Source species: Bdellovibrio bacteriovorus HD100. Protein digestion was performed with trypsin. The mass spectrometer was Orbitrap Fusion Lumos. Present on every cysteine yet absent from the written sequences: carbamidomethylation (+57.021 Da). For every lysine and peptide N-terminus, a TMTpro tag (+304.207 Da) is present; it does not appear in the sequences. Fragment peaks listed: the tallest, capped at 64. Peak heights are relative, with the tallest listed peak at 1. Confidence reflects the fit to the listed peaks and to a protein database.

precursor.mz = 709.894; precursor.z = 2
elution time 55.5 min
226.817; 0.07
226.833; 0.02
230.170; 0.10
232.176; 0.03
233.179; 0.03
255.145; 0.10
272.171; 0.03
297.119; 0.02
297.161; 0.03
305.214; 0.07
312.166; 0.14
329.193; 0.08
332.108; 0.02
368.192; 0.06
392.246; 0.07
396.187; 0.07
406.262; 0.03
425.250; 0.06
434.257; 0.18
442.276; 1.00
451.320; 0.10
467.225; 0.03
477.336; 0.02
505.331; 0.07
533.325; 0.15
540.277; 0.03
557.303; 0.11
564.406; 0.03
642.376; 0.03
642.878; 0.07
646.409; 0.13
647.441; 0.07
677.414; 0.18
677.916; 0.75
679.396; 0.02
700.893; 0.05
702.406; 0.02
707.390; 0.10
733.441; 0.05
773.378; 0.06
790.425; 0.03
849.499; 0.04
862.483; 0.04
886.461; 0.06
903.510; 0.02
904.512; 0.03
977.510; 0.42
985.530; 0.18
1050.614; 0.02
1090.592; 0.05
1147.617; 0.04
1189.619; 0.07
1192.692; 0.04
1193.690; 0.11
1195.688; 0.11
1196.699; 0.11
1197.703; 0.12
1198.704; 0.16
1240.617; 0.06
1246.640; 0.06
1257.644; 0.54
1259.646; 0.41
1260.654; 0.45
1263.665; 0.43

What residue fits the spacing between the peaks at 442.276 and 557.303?
The match is aspartate (D): gap 115.027, residue mass 115.027.

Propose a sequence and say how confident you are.
EVISEDIGPR - 0.99

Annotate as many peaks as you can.
  255.145 y2-17
  272.171 y2
  305.214 tag ion
  312.166 y3-17
  329.193 y3
  332.108 internal-SED
  406.262 a1
  425.250 y4-17
  434.257 b1
  442.276 y4
  505.331 a2
  533.325 b2
  540.277 y5-17
  557.303 y5
  646.409 b3
  700.893 parent-18^2+
  733.441 b4
  773.378 y7
  862.483 b5
  886.461 y8
  977.510 b6
  985.530 y9
  1090.592 b7
  1147.617 b8

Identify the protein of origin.
Acetyl-CoA acyltransferase (Bd1835, Q6MM13), residues 247 to 256.

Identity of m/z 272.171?
m/z 272.171 corresponds to y2, i.e. the last 2 residues (PR), charge 1+.